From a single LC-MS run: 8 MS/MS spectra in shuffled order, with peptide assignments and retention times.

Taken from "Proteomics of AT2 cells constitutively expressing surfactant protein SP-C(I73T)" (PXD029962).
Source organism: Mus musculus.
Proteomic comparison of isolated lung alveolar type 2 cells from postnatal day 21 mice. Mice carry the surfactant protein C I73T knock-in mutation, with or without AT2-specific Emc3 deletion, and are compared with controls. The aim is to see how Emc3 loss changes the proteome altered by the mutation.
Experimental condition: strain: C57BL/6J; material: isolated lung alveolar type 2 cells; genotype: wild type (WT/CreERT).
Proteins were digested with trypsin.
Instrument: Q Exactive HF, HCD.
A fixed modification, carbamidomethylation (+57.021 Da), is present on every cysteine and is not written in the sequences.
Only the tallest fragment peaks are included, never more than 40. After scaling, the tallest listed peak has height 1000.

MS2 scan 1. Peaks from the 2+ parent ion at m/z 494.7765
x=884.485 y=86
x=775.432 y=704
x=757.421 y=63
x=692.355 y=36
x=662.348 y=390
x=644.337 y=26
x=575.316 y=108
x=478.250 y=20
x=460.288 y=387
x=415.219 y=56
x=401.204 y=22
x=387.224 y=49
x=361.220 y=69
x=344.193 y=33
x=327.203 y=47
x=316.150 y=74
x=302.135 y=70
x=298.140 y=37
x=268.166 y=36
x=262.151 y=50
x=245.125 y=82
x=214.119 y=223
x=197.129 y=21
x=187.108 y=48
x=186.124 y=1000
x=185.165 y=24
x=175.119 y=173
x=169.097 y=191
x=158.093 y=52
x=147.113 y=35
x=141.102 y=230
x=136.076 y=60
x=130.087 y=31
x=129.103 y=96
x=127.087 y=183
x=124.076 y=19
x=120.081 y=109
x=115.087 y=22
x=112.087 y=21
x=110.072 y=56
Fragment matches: y1 at 175.12, y2 at 262.15, y3 at 361.22, y4 at 460.29, y5 at 575.32, y6 at 662.35, y7 at 775.43, b2 at 214.12, b3 at 327.20, y1-NH3 at 158.09, y2-NH3 at 245.13, y3-NH3 at 344.19, y6-H2O at 644.34, y7-H2O at 757.42, a2 at 186.12, int. VS-H2O at 169.10, int. VS at 187.11, int. LSD-H2O at 298.14, int. SDV at 302.14, int. LSD at 316.15, int. SDVV at 401.20, int. VLSD at 415.22, immonium R-NH3 at 112.09
Candidate sequences:
1. NVLSDVVSR (prob. 0.99)
Elution time: 66.0 minutes

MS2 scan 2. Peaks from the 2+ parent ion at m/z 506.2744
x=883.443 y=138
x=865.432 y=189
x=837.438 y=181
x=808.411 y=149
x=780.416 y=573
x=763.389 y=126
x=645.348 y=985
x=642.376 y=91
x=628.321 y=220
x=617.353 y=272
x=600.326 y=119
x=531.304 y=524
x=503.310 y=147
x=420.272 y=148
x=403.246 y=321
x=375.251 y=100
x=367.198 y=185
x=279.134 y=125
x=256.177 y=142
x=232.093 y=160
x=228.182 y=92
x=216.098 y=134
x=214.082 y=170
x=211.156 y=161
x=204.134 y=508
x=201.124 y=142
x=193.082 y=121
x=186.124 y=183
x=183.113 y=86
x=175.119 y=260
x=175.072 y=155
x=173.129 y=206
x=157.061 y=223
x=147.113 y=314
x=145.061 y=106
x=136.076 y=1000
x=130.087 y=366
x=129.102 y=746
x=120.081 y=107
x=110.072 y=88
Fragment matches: y1 at 147.11, y2 at 204.13, y3 at 367.20, b2 at 256.18, b3 at 403.25, b4 at 531.30, b5 at 645.35, b6 at 808.41, b7 at 865.43, y1-H2O at 129.10, y1-NH3 at 130.09, y2-H2O at 186.12, b5-NH3 at 628.32, a2 at 228.18, a3 at 375.25, a4 at 503.31, a5 at 617.35, a6 at 780.42, a7 at 837.44, immonium F at 120.08, immonium Y at 136.08
Candidate sequences:
1. RVFQNYGK (prob. 0.99)
Elution time: 17.3 minutes

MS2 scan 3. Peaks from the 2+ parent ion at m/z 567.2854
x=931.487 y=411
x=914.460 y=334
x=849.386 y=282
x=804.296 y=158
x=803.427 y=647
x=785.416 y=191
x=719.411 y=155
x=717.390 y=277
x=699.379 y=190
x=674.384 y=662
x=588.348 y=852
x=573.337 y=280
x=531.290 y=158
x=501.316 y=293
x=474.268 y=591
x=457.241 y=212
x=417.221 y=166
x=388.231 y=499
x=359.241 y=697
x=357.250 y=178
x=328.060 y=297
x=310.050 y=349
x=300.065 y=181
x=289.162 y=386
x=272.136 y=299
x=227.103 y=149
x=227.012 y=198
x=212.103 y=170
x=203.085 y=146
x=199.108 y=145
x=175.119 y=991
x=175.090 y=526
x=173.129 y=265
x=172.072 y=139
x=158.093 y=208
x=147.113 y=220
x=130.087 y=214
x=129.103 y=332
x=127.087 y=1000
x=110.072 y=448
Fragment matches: y1 at 175.12, y3 at 359.24, y4 at 474.27, y5 at 573.34, y6 at 674.38, y7 at 803.43, y8 at 931.49, b2 at 203.09, y1-NH3 at 158.09, y4-NH3 at 457.24, y7-H2O at 785.42, y8-NH3 at 914.46, a2 at 175.09
Candidate sequences:
1. AMQETVDALR (prob. 0.99)
Elution time: 47.7 minutes

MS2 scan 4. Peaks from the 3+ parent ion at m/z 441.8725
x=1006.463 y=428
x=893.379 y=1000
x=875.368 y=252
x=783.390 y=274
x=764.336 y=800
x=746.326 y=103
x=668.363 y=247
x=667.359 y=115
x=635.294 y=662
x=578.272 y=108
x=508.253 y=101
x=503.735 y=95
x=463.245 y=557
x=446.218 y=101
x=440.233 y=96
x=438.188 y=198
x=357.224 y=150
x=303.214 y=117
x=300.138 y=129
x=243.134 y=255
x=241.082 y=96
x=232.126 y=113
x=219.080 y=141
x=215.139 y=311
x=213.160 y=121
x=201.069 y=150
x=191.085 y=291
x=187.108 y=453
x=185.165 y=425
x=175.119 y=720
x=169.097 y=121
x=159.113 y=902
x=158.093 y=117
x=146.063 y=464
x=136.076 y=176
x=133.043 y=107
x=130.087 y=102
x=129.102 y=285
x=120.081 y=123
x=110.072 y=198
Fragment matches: y1 at 175.12, y2 at 303.21, y3 at 463.25, y3 2+ at 232.13, y4 at 578.27, y5 at 635.29, y6 at 764.34, y7 at 893.38, y8 at 1006.46, y8 2+ at 503.74, b2 at 219.08, y1-NH3 at 158.09, y3-NH3 at 446.22, y7-H2O at 875.37, y7-H2O 2+ at 438.19, b2-H2O at 201.07, b3-H2O at 300.14, a2 at 191.09, int. SV-CO at 159.11, int. SV-H2O at 169.10, int. VI-CO at 185.17, int. SV at 187.11, int. VI at 213.16, int. IE-CO at 215.14, int. IE at 243.13, immonium C(cam) at 133.04
Candidate sequences:
1. MSVIEEGDCKR (prob. 0.99)
Elution time: 23.5 minutes

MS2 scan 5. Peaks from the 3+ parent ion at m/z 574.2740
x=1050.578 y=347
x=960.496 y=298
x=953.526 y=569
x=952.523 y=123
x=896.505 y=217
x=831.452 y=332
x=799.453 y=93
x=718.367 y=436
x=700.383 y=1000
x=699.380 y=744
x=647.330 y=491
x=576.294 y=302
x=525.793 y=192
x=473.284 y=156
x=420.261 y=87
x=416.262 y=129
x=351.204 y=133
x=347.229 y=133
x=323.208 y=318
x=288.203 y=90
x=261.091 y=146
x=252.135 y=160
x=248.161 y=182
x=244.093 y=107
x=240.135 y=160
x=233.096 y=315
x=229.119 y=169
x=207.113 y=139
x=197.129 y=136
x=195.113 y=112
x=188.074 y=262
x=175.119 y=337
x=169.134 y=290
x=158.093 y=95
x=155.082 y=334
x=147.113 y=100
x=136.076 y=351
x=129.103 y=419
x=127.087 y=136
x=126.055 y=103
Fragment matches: y1 at 175.12, y2 at 288.20, y3 at 416.26, y4 at 576.29, y5 at 647.33, y6 at 718.37, y7 at 831.45, y8 at 960.50, b2 at 261.09, y1-NH3 at 158.09, a2 at 233.10
Candidate sequences:
1. MEENEKELAACQLR (prob. 0.99)
Elution time: 40.7 minutes

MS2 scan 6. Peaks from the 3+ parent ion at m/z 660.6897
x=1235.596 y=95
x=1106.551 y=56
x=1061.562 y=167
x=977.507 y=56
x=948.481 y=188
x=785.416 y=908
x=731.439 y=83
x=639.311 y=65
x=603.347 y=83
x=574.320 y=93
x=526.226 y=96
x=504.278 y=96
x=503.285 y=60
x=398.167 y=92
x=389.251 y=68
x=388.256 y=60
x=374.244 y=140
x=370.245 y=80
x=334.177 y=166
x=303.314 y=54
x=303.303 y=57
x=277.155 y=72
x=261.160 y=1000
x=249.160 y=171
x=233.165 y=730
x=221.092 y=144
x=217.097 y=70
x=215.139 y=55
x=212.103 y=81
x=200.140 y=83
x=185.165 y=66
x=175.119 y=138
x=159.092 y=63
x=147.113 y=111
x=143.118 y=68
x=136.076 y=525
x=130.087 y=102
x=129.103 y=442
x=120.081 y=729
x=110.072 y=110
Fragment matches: y1 at 175.12, y3 at 389.25, y4 at 504.28, y5 at 603.35, y6 at 731.44, y8 at 977.51, y9 at 1106.55, y10 at 1235.60, b2 at 221.09, b3 at 334.18, immonium Y at 136.08
Candidate sequences:
1. YGLLVAKEEMDKVDTLR (prob. 0.99)
Likely co-fragmented peptide: IFLYPNADQLK, charge 2, m/z 661.36; its peaks: y1 at 147.11, b2 at 261.16, b3 at 374.24, y3 at 388.26, y4 at 503.29, y5 at 574.32, y7 at 785.42, y8 at 948.48, y9 at 1061.56
Elution time: 96.6 minutes

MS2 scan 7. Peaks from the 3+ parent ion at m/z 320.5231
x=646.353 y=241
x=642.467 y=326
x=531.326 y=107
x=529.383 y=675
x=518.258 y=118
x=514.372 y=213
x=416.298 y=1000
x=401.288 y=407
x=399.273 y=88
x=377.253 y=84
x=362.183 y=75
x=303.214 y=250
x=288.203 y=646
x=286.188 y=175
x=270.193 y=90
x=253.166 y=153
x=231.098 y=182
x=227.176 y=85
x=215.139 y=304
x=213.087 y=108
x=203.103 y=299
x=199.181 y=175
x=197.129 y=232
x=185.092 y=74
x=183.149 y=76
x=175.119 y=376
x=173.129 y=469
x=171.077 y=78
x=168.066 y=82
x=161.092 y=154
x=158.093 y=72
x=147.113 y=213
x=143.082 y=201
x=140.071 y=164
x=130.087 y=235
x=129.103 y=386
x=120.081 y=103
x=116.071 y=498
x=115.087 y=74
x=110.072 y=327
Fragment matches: y1 at 147.11, y2 at 303.21, y3 at 416.30, y4 at 531.33, y5 at 646.35, b2 at 215.14, y1-H2O at 129.10, y1-NH3 at 130.09, y2-NH3 at 286.19, y3-NH3 at 399.27, b2-H2O at 197.13
Candidate sequences:
1. LTVDDIRK (prob. 0.99)
Elution time: 30.8 minutes

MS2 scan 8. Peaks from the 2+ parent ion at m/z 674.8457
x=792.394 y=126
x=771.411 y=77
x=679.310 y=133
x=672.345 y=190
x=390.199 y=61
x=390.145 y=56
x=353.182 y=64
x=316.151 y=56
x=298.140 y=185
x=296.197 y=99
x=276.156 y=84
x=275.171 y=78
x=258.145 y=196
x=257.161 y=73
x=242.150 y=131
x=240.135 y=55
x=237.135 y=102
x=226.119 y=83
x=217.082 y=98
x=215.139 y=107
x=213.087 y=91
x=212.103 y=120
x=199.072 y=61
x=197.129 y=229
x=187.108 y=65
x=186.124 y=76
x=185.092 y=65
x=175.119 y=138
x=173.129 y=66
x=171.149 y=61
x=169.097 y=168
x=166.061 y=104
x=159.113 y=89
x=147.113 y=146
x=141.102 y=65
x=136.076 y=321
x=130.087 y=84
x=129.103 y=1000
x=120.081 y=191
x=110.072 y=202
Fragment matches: y1 at 147.11, y2 at 275.17, y3 at 390.20, y6 at 679.31, y7 at 792.39, b2 at 187.11, b3 at 316.15, y1-H2O at 129.10, y1-NH3 at 130.09, y2-H2O at 257.16, y2-NH3 at 258.15, b2-H2O at 169.10, b3-H2O at 298.14, a2 at 159.11
Candidate sequences:
1. VSELQLSAMDQK (prob. 0.99)
Elution time: 64.4 minutes